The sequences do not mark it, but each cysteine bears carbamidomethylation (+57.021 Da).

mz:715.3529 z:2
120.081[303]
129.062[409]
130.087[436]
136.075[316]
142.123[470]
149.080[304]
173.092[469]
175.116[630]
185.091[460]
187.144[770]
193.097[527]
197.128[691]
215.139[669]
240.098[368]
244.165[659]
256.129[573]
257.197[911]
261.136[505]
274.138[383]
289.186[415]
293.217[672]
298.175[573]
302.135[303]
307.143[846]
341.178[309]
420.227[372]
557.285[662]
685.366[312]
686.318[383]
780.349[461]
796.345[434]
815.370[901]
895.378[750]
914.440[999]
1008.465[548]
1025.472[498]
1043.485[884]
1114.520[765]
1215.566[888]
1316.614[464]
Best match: ITTAEVEEHICK
Est. probability: 99%
Runners-up: none
Modified residues: only the fixed ones; Molecular formula: C60H100N16O22S; Calculated mass: 1428.6919 Da; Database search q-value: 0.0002; Measured neutral mass: 1428.691 Da; Residues the ladder does not order: C11-K12
Labelled peaks: 307.143 y2+ +CK | 420.227 y3+ +I | 557.285 y4+ +H | 815.370 y6+ +EE | 914.440 y7+ +V | 1043.485 y8+ +E | 1114.520 y9+ +A | 1215.566 y10+ +T | 1316.614 y11+ +T | 215.139 b2+ +IT | 130.087 y1-NH3+ | 1025.472 y8-H2O+ | 197.128 b2-H2O+ | 298.175 b3-H2O+ | 187.144 a2+ | 173.092 int(TA) | 302.135 int(TAE)
Another precursor seems to contribute: SSVM[Oxidation]IDGGEFDGAK, charge 2, m/z 714.82; its peaks: 274.138 b3+ | 780.349 y8+ | 895.378 y9+ | 1008.465 y10+

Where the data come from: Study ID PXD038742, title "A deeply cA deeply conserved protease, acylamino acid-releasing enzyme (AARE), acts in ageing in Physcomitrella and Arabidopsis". Sample conditions: organism: Physcomitrella patens. Protein cleavage by trypsin. The data come from Q Exactive.